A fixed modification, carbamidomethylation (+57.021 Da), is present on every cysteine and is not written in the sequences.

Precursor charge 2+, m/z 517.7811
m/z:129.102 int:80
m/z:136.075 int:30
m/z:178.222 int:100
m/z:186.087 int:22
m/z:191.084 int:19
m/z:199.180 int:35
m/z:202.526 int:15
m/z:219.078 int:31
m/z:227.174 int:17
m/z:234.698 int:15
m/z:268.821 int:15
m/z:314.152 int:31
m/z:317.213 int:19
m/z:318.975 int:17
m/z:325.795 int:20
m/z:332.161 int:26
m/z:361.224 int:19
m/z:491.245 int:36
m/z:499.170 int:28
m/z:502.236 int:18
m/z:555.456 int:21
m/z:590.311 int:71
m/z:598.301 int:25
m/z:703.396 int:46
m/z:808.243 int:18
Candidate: MSLLVSADAK, high
Calculated mass: 1033.5478 Da | Explained intensity: 44% | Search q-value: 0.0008 | Protein match: D-amino acid aminohydrolase (MSMEI_5982, I7FMA8) | Taxon: Mycolicibacterium smegmatis | Measured neutral mass: 1033.548 Da | Order not fixed by the main ion series: M1-S2, S6-K10
Assigned peaks:
m/z:129.102 int:80 ion:y1-H2O
m/z:136.075 int:30 ion:?
m/z:178.222 int:100 ion:?
m/z:186.087 int:22 ion:?
m/z:191.084 int:19 ion:a2
m/z:199.180 int:35 ion:?
m/z:202.526 int:15 ion:?
m/z:219.078 int:31 ion:b2
m/z:227.174 int:17 ion:?
m/z:234.698 int:15 ion:?
m/z:268.821 int:15 ion:?
m/z:314.152 int:31 ion:b3-H2O
m/z:317.213 int:19 ion:?
m/z:318.975 int:17 ion:?
m/z:325.795 int:20 ion:?
m/z:332.161 int:26 ion:b3
m/z:361.224 int:19 ion:?
m/z:491.245 int:36 ion:y5
m/z:499.170 int:28 ion:?
m/z:502.236 int:18 ion:?
m/z:555.456 int:21 ion:?
m/z:590.311 int:71 ion:y6
m/z:598.301 int:25 ion:?
m/z:703.396 int:46 ion:y7
m/z:808.243 int:18 ion:?

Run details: Source organism: Mycolicibacterium smegmatis. Enzymatic digestion was performed using trypsin. Mass spectrometer: Orbitrap Fusion Lumos. Fragmentation method: HCD.